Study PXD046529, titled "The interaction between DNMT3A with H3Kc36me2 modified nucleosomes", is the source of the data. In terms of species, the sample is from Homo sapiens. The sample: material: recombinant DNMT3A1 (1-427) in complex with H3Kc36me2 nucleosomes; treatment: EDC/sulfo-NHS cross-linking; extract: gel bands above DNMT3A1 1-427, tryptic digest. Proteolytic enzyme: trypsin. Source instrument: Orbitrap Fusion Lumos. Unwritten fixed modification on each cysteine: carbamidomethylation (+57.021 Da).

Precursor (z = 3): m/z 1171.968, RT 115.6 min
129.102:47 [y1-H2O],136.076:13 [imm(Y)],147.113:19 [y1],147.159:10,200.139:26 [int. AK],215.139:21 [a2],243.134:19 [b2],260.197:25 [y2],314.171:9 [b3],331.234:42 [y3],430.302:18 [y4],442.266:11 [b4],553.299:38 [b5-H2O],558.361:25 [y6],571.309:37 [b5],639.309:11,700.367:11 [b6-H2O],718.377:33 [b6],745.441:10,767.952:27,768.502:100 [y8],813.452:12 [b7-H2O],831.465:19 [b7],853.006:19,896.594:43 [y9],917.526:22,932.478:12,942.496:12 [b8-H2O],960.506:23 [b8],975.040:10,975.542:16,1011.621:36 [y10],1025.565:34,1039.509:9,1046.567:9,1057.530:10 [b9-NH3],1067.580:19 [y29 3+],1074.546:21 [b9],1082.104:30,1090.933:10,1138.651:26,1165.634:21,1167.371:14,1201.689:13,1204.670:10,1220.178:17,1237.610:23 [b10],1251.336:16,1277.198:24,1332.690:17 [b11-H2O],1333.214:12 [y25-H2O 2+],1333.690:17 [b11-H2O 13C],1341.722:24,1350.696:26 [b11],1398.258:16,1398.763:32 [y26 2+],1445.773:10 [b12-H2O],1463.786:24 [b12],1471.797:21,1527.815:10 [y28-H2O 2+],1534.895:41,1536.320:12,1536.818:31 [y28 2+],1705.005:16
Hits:
#1 ELAKEFLENYLLTDEGLEAVN(-nh3)KDKPLGAVALK (low, 60%)
#2 something unlisted (low, 40%)